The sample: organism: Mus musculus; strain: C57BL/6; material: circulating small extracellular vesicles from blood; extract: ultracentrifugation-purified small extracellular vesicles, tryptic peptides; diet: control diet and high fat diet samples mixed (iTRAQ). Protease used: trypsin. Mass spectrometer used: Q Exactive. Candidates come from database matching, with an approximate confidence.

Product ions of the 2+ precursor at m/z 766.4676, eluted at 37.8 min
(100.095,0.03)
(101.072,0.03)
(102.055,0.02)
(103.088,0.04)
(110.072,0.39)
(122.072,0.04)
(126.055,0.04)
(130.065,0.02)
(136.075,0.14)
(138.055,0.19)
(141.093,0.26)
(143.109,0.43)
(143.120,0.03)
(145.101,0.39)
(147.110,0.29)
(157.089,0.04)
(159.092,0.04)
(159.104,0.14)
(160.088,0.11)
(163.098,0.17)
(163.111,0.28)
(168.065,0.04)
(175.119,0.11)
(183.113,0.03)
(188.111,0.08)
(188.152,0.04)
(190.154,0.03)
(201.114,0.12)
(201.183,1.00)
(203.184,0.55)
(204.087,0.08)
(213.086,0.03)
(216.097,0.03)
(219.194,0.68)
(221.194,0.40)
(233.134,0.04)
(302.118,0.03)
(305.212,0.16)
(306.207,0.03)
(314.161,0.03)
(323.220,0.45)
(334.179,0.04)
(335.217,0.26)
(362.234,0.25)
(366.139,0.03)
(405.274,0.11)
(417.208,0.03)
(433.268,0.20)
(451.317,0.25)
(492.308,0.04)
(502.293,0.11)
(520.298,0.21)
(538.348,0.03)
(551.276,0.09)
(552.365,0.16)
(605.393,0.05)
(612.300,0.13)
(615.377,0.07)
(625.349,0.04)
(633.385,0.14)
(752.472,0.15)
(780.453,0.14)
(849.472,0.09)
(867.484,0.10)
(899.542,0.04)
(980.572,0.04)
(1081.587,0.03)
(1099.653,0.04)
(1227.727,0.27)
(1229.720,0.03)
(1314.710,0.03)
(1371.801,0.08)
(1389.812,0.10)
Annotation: y1 (451.32), y2 (552.37), y4 (752.47), y5 (899.54), y7 (1099.65), b1 (362.23), b2 (433.27), b3 (520.30), b4 (633.39), b5 (780.45), b6 (867.48), b7 (980.57), b3-H2O (502.29), b4-H2O (615.38), b6-H2O (849.47), a2 (405.27), a3 (492.31), a4 (605.39), intact tag (305.21)
Proposed peptide: [iTRAQ8plex]-GASLFSLTK[iTRAQ8plex] (0.99)
Modified residues: an iTRAQ 8-plex tag on the N-terminus and an iTRAQ 8-plex tag on K9 | Molecular formula: C56[13C]14H118N16[15N]2O19 | Calculated mass: 1530.9231 Da | Mass error: -1.6 ppm | Cleavages seen: 8 of 8 | Precursor neutral mass: 1530.921 Da | Termini: one end was not made by the enzyme